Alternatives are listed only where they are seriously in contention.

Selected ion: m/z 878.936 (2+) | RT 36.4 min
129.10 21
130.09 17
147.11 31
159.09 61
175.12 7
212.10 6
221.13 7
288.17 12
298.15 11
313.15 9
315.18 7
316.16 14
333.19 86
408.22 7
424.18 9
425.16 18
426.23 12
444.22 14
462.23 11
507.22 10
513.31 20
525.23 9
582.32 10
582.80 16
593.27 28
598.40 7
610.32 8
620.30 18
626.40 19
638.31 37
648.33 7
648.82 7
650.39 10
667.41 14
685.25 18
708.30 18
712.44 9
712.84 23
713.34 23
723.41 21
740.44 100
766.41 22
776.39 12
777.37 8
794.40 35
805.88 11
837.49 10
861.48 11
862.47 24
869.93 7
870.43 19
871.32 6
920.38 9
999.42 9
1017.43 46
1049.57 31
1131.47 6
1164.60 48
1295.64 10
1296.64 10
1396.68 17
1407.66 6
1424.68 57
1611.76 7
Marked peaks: y1+ 147.11; y2+ 333.19; y3+ 462.23; y4+ 593.27; y5+ 708.30; y7+ 920.38; y8+ 1017.43; y9+ 1131.47; b4+ 513.31; b5+ 626.40; b6+ 740.44; b7+ 837.49; b9+ 1049.57; b10+ 1164.60; b10++ 582.80; b11+ 1295.64; b11++ 648.33; b12+ 1424.68; b12++ 712.84; b13++ 805.88; y1-H2O+ 129.10; y1-NH3+ 130.09; y2-H2O+ 315.18; y2-NH3+ 316.16; y3-H2O+ 444.22; y8-H2O+ 999.42; b6-NH3+ 723.41; a5+ 598.40; a6+ 712.44; a12+ 1396.68; p-H2O++ 869.93; p-NH3++ 870.43; int NP 212.10; int NPPD 424.18; int PPDD 425.16; int PPDDME 685.25; W immonium 159.09; b11++ isotope 648.82; b12++ isotope 713.34; b11+ isotope 1296.64
Rank 1: RKVEINPPDDMEWK (99%)
Mods: none | Intensity explained: 74% | Source protein: Protein SGT1 homolog (SUGT1, Q9Y2Z0) | Species: Homo sapiens | Measured neutral mass: 1755.857 Da

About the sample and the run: The sample comes from Homo sapiens. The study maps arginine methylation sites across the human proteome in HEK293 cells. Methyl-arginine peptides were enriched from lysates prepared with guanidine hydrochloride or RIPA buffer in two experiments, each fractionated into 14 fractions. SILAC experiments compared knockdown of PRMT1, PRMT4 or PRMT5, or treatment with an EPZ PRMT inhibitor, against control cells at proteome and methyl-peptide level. Experimental condition: strain: HEK293; material: cells; extract: total proteome; method: SILAC labelling; fraction: 05. Digestion was done with trypsin. Fragmentation used: HCD.